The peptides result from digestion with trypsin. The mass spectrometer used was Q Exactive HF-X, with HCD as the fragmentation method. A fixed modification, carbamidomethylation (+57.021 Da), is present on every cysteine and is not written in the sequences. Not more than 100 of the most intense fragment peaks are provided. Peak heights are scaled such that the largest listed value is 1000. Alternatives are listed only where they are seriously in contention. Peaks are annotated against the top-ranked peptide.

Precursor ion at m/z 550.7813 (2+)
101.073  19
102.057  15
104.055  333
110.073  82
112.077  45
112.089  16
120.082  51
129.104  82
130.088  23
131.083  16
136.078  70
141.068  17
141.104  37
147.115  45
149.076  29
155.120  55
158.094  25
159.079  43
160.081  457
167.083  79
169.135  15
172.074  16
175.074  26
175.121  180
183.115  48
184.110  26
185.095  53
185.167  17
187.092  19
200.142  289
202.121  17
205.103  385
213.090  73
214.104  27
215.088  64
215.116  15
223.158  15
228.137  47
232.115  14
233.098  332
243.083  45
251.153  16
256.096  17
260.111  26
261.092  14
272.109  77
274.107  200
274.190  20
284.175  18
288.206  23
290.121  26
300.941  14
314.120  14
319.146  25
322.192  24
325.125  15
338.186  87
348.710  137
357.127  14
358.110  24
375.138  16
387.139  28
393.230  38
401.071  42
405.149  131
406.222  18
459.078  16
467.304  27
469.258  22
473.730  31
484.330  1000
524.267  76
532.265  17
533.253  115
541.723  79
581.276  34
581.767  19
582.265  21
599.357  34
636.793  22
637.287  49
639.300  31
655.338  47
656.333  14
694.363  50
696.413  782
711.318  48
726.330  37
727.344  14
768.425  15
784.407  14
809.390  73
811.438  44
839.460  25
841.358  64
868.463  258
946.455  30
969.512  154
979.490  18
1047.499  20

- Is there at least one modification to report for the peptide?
  The answer is no.

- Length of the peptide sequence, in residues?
  Peptide length = 10 residues.

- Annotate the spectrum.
  175.121,y1 +R
274.190,y2 +V
484.330,y4 +PL
599.357,y5 +D
696.413,y6 +P
348.710,y6²⁺
811.438,y7 +D
406.222,y7²⁺
868.463,y8 +G
969.512,y9 +T
233.098,b2 +MT
290.121,b3 +G
405.149,b4 +D
158.094,y1-NH3
467.304,y4-NH3
215.088,b2-H2O
272.109,b3-H2O
387.139,b4-H2O
205.103,a2
131.083,internal TG-CO
141.068,internal TG-H2O
159.079,internal TG
185.095,internal DP-CO
213.090,internal DP
256.096,internal TGD-H2O
274.107,internal TGD
104.055,immonium M
112.089,immonium R-NH3

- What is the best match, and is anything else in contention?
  {"MTGDPDPLVR": "99%"}

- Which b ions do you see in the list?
  b2, b3 and b4.

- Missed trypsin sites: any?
  None were missed.

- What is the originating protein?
  M3 family oligoendopeptidase (RAK27_06750, A0AAW9JS55, Carnobacterium maltaromaticum), residues 202 to 211.